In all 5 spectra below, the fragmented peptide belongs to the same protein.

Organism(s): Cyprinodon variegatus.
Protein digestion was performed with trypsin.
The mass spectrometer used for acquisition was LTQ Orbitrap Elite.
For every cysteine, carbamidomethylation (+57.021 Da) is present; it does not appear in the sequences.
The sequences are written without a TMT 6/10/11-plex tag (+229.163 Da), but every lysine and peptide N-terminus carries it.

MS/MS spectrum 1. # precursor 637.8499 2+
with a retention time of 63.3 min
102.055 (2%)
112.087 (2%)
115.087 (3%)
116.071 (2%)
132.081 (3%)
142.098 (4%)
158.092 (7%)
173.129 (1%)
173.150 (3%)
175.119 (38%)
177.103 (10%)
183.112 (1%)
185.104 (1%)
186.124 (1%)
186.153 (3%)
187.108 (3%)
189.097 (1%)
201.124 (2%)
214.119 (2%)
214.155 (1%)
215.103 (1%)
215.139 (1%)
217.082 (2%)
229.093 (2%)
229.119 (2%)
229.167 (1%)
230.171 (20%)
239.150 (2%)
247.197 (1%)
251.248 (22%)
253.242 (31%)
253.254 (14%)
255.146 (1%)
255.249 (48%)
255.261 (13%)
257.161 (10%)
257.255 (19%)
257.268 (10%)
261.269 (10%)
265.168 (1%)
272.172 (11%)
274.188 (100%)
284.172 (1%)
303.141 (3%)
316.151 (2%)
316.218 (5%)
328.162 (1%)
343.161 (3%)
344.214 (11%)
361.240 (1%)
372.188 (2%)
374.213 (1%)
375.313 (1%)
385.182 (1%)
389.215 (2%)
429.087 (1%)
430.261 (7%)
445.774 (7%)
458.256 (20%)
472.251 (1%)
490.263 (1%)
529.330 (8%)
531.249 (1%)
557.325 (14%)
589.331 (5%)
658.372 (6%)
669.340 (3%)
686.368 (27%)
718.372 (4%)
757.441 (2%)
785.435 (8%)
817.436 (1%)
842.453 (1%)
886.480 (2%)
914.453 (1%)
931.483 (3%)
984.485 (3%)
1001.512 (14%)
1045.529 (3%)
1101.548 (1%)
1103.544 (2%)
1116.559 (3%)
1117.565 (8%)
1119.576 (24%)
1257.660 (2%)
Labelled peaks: y1+ +R 175.119, y2+ +V 274.188, y3+ +D 389.215, y4+ +T 490.263, y5+ +V 589.331, y6+ +E 718.372, y7+ +V 817.436, y8+ +N 931.483, b1+ +N 344.214, b2+ +N 458.256, b3+ +V 557.325, b4+ +E 686.368, b5+ +V 785.435, b6+ +T 886.480, b7+ +D 1001.512, y1-NH3+ 158.092, y2-NH3+ 257.161, y3-NH3+ 372.188, y4-H2O+ 472.251, y8-NH3+ 914.453, b4-NH3+ 669.340, b7-NH3+ 984.485, a1+ 316.218, a2+ 430.261, a3+ 529.330, a4+ 658.372, a5+ 757.441, int VT-CO 173.129, int VT-H2O 183.112, int NV-CO 186.124, int DV-CO 187.108, int VT 201.124, int NV 214.119, int DV 215.103, int TD 217.082, int VE 229.119, int VTD 316.151, int NVE 343.161, E immonium 102.055, R-NH3 immonium 112.087, intact tag 230.171
Potential peptides:
  NNVEVTDVR	99%

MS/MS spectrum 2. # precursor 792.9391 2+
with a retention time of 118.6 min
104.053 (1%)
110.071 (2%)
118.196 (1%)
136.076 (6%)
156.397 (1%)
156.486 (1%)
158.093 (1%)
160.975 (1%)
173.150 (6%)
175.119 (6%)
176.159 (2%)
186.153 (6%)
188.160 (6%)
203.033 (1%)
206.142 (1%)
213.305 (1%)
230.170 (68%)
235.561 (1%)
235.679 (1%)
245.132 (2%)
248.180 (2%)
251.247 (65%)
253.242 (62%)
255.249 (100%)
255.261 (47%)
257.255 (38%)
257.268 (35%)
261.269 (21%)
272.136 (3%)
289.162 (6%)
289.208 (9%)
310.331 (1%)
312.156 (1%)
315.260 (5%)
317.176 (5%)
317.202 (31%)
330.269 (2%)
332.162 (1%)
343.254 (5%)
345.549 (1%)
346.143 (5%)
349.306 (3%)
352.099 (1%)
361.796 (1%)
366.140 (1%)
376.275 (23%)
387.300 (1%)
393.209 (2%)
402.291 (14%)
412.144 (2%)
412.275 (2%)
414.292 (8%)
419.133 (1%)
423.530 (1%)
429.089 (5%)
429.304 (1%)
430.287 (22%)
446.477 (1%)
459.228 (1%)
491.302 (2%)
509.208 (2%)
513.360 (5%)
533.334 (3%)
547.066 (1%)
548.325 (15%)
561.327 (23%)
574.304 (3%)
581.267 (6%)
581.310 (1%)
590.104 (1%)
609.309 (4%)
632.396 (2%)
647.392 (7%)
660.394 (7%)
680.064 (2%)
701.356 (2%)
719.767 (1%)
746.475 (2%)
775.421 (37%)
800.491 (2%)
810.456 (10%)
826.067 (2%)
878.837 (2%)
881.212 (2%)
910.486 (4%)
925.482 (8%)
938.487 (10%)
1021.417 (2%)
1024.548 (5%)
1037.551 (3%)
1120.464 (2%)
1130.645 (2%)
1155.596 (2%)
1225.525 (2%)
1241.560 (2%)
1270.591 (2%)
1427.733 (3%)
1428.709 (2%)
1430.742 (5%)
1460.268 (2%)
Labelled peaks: y1+ +K 376.275, y2+ +D 491.302, y3+ +G 548.325, y4+ +V 647.392, y5+ +Y 810.456, y6+ +D 925.482, y7+ +V 1024.548, y8+ +M 1155.596, b1+ +S 317.202, b2+ +I 430.287, b3+ +M 561.327, b4+ +V 660.394, b5+ +D 775.421, b6+ +Y 938.487, b7+ +V 1037.551, b2-H2O+ 412.275, a1+ 289.208, a2+ 402.291, a3+ 533.334, a4+ 632.396, a6+ 910.486, int MVD 346.143, int IMVD 459.228, int MVDY 509.208, M immonium 104.053, Y immonium 136.076, intact tag 230.170
Potential peptides:
  SIMVDYVGDK	99%

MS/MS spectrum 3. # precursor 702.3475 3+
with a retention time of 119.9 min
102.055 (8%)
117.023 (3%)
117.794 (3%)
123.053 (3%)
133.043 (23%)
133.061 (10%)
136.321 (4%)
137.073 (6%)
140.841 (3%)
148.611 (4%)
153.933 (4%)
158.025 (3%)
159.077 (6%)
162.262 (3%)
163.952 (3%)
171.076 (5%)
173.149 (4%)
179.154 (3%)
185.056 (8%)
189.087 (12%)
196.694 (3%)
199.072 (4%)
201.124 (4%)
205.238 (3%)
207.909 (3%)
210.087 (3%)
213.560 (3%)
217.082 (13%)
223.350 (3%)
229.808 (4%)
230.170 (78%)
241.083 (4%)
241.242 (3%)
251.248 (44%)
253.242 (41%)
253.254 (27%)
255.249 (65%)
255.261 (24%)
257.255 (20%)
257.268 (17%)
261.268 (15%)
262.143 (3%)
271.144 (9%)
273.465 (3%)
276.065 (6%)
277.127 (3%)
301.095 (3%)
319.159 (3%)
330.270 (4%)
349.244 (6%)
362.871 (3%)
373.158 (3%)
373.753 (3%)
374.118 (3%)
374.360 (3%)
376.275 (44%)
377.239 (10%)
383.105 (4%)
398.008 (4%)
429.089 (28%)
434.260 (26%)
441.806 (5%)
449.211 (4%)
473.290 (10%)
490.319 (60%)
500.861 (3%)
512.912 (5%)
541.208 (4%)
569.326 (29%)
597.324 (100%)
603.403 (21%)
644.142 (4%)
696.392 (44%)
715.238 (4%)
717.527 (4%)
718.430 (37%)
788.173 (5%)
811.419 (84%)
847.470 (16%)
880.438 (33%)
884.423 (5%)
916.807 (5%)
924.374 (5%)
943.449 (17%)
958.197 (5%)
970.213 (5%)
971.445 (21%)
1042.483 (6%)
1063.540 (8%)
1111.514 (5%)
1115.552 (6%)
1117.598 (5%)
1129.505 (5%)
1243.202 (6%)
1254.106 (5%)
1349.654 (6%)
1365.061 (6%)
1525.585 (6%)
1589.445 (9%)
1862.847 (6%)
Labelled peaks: y1+ +K 376.275, y2+ +N 490.319, y3+ +L 603.403, y4+ +D 718.430, y5+ +E 847.470, y7+ +SE 1063.540, b1+ +F 377.239, b2+ +G 434.260, b3+ +Y 597.324, b4+ +V 696.392, b5+ +D 811.419, b6+ +C 971.445, b7+ +A 1042.483, y2-NH3+ 473.290, b8-H2O+ 1111.514, a1+ 349.244, a3+ 569.326, a6+ 943.449, int AS 159.077, int SE-CO 189.087, int SE-H2O 199.072, int SE 217.082, int DC 276.065, int EED 374.118, E immonium 102.055, C(cam) immonium 133.043, intact tag 230.170
Potential peptides:
  FGYVDCASEEDLNK	99%

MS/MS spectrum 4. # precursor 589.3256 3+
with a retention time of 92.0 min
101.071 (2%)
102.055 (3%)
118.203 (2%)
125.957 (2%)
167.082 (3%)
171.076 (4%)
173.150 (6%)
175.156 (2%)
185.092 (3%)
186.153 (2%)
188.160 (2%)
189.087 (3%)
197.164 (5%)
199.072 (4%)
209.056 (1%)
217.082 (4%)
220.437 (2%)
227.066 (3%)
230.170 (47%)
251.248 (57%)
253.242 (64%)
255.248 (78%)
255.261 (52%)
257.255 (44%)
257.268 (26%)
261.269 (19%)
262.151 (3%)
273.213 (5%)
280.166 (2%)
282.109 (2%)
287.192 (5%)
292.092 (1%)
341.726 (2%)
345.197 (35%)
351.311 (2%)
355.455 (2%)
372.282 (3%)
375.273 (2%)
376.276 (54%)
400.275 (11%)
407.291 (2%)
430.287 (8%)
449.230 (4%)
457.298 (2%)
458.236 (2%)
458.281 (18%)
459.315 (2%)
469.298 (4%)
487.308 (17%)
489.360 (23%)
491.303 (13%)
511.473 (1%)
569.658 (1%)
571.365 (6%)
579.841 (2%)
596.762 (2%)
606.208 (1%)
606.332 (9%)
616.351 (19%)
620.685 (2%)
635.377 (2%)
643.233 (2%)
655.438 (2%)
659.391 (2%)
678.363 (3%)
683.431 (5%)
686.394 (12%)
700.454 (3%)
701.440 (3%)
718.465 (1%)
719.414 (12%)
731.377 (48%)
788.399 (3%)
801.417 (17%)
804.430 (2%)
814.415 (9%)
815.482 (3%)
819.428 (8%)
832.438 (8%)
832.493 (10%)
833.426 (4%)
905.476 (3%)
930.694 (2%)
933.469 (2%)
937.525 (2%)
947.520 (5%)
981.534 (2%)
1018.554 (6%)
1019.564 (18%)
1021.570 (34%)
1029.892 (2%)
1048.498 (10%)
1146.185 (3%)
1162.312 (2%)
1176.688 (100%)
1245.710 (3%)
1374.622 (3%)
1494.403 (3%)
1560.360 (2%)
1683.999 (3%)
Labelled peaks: y1+ +K 376.276, y2+ +L 489.360, y4+ +QT 718.465, b1+ +G 287.192, b2+ +L 400.275, b3+ +S 487.308, b4+ +E 616.351, b5+ +D 731.377, b7+ +TT 933.469, b8+ +D 1048.498, y4-H2O+ 700.454, y4-NH3+ 701.440, y5-H2O+ 815.482, y7-NH3+ 1018.554, b3-H2O+ 469.298, b6-H2O+ 814.415, a2+ 372.282, a3+ 459.315, a7+ 905.476, Q immonium 101.071, E immonium 102.055, intact tag 230.170
Potential peptides:
  GLSEDTTDQTLK	99%

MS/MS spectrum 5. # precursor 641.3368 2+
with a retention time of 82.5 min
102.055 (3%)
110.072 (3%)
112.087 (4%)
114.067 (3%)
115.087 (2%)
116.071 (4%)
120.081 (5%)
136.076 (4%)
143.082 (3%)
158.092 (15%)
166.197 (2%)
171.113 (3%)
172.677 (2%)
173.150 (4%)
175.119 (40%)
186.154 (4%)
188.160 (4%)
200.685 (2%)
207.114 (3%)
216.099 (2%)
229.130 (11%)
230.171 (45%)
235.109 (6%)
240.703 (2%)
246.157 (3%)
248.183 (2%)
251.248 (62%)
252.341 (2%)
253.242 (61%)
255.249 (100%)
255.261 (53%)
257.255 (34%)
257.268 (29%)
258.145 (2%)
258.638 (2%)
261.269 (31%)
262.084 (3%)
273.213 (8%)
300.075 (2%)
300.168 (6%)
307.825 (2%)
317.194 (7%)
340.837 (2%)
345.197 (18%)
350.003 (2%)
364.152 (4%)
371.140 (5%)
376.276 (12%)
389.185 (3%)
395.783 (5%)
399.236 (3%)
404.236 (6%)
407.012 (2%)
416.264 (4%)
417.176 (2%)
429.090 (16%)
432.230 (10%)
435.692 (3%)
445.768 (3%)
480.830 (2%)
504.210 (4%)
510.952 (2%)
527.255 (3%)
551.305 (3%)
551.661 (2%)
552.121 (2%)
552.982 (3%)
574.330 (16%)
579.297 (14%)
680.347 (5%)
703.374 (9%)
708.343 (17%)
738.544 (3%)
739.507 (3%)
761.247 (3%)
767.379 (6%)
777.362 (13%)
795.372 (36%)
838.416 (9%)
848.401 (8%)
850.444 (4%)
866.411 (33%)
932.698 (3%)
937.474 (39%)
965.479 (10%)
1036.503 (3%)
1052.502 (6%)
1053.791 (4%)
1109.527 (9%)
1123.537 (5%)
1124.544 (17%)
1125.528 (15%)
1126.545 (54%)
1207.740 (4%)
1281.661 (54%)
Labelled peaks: y1+ +R 175.119, y2+ +A 246.157, y3+ +A 317.194, y4+ +V 416.264, y6+ +SA 574.330, y7+ +E 703.374, y8+ +F 850.444, y9+ +S 937.474, b1+ +D 345.197, b2+ +S 432.230, b3+ +F 579.297, b4+ +E 708.343, b5+ +S 795.372, b6+ +A 866.411, b7+ +V 965.479, y1-NH3+ 158.092, y2-NH3+ 229.130, y3-NH3+ 300.168, y4-NH3+ 399.236, b5-H2O+ 777.362, b6-H2O+ 848.401, a2+ 404.236, a3+ 551.305, a4+ 680.347, a5+ 767.379, a6+ 838.416, precursor+ 1281.661, int SAV 258.145, int SFE 364.152, E immonium 102.055, R-NH3 immonium 112.087, F immonium 120.081, intact tag 230.171
Potential peptides:
  DSFESAVAAR	99%

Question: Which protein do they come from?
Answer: Nucleolin (A0A3Q2CX89).

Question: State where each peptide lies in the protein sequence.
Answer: NNVEVTDVR (298-306), FGYVDCASEEDLNK (313-326), SIMVDYVGDK (427-436), GLSEDTTDQTLK (545-556), DSFESAVAAR (557-566).

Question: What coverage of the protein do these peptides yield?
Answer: covered=55; length=685 residues; coverage=8%